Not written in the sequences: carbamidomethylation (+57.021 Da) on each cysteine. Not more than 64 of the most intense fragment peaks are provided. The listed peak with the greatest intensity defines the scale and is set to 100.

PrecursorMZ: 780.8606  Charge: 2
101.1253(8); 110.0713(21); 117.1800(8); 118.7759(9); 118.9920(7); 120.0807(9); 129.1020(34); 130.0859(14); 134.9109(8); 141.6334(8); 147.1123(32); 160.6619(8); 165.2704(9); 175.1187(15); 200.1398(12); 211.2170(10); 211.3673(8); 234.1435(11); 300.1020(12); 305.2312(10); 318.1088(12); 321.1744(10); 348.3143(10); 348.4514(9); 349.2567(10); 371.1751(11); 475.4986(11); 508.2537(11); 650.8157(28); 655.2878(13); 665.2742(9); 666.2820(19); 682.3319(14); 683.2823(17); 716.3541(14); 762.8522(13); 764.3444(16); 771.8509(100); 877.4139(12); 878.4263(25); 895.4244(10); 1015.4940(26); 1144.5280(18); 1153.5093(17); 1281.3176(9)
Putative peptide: EMGVEHVICANSSK [0.99]
Mods: only the fixed ones; Elemental formula: C63H105N19O23S2; Mass error: -0.4 ppm; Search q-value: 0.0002; Source protein: Uncharacterized protein (AXG93_1626s1070, A0A176W7N7); Location: 232-245; Protein's organism: Marchantia polymorpha; Measured neutral mass: 1559.707 Da; Order not shown by the fragments: E1-M2, V7-I8, C9-N11
Fragment ions:
110.07 → imm(H)
129.10 → y1-18
130.09 → y1-17
147.11 → y1
234.14 → y2
300.10 → b3-18
318.11 → b3
321.17 → y3
508.25 → y9^2
650.82 → y12^2
655.29 → b12-18^2
665.27 → b6-18
666.28 → y6
683.28 → b6
764.34 → b7-18
771.85 → prec-18^2
877.41 → b8-18
878.43 → y8
895.42 → b8
1015.49 → y9
1144.53 → y10

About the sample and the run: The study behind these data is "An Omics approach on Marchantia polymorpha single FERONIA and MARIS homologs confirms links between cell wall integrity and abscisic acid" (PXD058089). organism=Marchantia polymorpha. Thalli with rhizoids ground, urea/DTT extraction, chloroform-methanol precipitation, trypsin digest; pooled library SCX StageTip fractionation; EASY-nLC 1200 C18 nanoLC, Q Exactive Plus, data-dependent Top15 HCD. The sample: run type: fraction series; material: thallus with rhizoids; pooled conditions: Tak-1, Tak-2, Mpfer-1, Mpmri-1; extract: strong cation exchange fractionation; fraction: SCX fraction 8. The protein sample was treated with trypsin for digestion. How were the spectra acquired? On Q Exactive Plus, using HCD.